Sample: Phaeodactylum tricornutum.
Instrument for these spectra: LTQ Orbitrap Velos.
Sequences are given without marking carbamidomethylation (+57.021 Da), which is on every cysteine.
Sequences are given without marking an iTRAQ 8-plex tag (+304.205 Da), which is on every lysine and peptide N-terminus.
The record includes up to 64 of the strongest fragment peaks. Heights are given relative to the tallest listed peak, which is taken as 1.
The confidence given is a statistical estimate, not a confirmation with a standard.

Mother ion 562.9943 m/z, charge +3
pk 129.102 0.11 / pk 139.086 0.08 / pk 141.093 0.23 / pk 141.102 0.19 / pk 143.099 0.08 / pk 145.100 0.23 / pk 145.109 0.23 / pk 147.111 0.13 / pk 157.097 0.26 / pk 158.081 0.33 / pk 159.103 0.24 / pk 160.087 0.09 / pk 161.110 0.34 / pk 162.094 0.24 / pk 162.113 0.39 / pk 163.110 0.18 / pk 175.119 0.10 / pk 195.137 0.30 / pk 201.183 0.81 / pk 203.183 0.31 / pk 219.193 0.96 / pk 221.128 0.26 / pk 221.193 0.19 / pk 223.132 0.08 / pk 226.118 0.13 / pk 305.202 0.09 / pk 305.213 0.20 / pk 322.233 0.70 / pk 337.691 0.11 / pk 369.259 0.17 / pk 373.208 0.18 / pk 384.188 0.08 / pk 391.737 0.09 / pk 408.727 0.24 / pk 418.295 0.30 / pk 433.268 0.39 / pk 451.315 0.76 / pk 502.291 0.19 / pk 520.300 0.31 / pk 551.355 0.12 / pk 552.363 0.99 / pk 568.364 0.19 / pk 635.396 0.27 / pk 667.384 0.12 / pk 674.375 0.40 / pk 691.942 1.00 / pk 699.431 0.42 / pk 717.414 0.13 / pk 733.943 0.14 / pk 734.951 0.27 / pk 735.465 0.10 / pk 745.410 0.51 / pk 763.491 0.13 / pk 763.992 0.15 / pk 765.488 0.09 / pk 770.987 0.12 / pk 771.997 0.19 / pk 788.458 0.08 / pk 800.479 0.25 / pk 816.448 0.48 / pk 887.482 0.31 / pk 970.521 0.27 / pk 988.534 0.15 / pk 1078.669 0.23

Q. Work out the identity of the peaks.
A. 451.315 = y1 +K, 552.363 = y2 +T, 699.431 = y3 +F, 800.479 = y4 +T, 433.268 = b1 +Q, 520.300 = b2 +S, 674.375 = b4 +PG, 745.410 = b5 +A, 816.448 = b6 +A, 887.482 = b7 +A, 988.534 = b8 +T, 391.737 = y4-H2O^2, 502.291 = b2-H2O, 970.521 = b8-H2O, 717.414 = a5, 788.458 = a6, 226.118 = int. PGA, 305.213 = whole tag

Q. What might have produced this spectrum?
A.
* QSPGAAATFTK, 99%